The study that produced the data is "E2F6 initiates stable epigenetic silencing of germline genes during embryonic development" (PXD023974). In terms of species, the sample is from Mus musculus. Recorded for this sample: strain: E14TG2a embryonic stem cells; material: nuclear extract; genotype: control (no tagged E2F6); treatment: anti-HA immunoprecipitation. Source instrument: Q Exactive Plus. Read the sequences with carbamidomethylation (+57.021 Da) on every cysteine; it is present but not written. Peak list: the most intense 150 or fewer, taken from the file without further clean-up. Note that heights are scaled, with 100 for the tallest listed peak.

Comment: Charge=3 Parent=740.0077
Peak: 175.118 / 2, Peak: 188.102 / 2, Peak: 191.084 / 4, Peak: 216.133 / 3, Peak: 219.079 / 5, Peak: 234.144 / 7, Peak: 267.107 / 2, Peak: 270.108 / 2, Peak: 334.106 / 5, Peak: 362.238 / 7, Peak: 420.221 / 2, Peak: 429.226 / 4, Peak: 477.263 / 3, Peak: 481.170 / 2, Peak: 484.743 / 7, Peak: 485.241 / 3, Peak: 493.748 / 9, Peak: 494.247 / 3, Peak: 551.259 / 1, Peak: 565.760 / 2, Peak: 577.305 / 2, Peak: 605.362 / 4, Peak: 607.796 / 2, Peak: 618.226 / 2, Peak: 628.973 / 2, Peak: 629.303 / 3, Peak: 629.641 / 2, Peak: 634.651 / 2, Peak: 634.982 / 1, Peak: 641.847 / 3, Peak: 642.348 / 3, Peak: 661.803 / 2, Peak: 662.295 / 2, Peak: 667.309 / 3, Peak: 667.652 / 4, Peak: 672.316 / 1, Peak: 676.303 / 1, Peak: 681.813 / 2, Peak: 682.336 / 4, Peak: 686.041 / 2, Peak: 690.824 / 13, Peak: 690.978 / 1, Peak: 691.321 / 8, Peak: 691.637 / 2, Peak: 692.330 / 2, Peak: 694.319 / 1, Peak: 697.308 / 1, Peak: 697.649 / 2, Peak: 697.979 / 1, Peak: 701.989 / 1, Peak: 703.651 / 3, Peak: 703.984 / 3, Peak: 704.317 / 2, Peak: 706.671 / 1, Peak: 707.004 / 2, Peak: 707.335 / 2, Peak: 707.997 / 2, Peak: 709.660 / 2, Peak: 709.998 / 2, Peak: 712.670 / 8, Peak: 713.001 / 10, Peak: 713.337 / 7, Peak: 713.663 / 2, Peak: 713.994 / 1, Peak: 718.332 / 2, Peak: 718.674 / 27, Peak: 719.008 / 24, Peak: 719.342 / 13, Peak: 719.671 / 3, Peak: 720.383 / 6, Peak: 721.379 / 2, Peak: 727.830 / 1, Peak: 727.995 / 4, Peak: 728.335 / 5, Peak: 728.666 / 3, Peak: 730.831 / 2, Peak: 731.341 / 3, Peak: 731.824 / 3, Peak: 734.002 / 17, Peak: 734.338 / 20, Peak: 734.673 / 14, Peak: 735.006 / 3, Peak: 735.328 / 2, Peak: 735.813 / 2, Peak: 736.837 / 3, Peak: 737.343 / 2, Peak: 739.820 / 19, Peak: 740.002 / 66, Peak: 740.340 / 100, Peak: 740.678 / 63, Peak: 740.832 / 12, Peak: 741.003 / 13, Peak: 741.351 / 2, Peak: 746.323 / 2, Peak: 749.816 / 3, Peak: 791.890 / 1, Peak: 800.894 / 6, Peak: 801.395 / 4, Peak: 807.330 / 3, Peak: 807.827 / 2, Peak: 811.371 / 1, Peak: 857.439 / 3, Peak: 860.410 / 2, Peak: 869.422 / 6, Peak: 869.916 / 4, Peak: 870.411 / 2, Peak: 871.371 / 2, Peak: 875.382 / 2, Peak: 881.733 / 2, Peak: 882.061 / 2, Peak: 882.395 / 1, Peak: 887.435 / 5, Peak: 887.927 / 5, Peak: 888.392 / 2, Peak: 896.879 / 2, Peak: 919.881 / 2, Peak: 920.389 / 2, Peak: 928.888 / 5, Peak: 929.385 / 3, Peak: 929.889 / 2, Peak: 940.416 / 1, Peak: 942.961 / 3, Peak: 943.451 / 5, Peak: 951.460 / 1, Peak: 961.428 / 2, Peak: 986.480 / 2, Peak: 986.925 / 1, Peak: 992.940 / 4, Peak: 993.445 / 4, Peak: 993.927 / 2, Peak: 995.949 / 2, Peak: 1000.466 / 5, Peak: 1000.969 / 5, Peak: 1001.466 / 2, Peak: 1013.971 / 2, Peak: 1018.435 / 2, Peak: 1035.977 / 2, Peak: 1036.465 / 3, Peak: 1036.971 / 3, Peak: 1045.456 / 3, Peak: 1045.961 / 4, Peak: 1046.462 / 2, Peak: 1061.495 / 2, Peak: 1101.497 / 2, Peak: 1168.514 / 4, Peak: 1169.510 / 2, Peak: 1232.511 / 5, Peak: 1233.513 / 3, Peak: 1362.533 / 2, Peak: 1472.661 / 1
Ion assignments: y2 +SK = 234.14, y3 +K = 362.24, y4 +D = 477.26, y5 +K = 605.36, y6 +D = 720.38, y7 +H = 857.44, y7^2 = 429.23, y8 +E = 986.48, y8^2 = 493.75, y9 +D = 1101.50, y9^2 = 551.26, y10^2 +L = 607.80, y11^2 +E = 672.32, y12 +E = 1472.66, y12^2 = 736.84, y13^2 +K = 800.89, y14^2 +H = 869.42, y15^2 +F = 942.96, y15^3 = 628.97, y16^2 +D = 1000.47, y16^3 = 667.31, y17^2 +A = 1035.98, b2 +M[Oxidation]A = 219.08, b3 +D = 334.11, b4 +F = 481.17, b5 +H = 618.23, b6 +K = 746.32, b7 +E = 875.38, b10 +ELD = 1232.51, b12^2 +EH = 749.82, b13^2 +D = 807.33, b14^2 +K = 871.37, b15^2 +D = 928.89, b16^2 +K = 992.94, b17^2 +S = 1036.47, y2-H2O = 216.13, y7-H2O^2 = 420.22, y8-H2O^2 = 484.74, y12-H2O^2 = 727.83, y13-H2O^2 = 791.89, y14-H2O^2 = 860.41, b3-CH4SO = 270.11, b6-CH4SO = 682.34, b7-CH4SO = 811.37, b8-CH4SO = 940.42, b10-CH4SO = 1168.51, b15-H2O^2 = 919.88, a2 = 191.08, a6 = 718.33, precursor-CH4SO^3 = 718.67, precursor-H2O^3 = 734.00, precursor^3 = 740.00, internal EH = 267.11, y8-H2O^2 isotope = 485.24, y8^2 isotope = 494.25, y15^3 isotope = 629.30, y15^3 2nd isotope = 629.64, y16^3 isotope = 667.65, precursor-CH4SO^3 isotope = 719.01, precursor-CH4SO^3 2nd isotope = 719.34, precursor-CH4SO^3 3rd isotope = 719.67, y6 isotope = 721.38, precursor-H2O^3 isotope = 734.34, precursor-H2O^3 2nd isotope = 734.67, precursor-H2O^3 3rd isotope = 735.01, y12^2 isotope = 737.34, precursor^3 isotope = 740.34, precursor^3 2nd isotope = 740.68, precursor^3 3rd isotope = 741.00, y13^2 isotope = 801.40, b13^2 isotope = 807.83, y14^2 isotope = 869.92, y14^2 2nd isotope = 870.41, b15-H2O^2 isotope = 920.39, b15^2 isotope = 929.39, b15^2 2nd isotope = 929.89, y15^2 isotope = 943.45, b16^2 isotope = 993.45, y16^2 isotope = 1000.97, y16^2 2nd isotope = 1001.47, b17^2 isotope = 1036.97, b10-CH4SO isotope = 1169.51, b10 isotope = 1233.51
Peptide candidates:
1. M[Oxidation]ADFHKEELDEHDKDKSK | very strong, 99%
Mods: oxidation on M1 | Elemental formula: C93H144N26O35S | Monoisotopic mass: 2217.0008 Da | Share of listed intensity explained: 74% | Bonds covered: 17 of 17 | From protein: Thyroid hormone receptor-associated protein 3 (Thrap3, Q569Z6) | Protein's organism: Mus musculus | Residues whose order the peaks leave open: none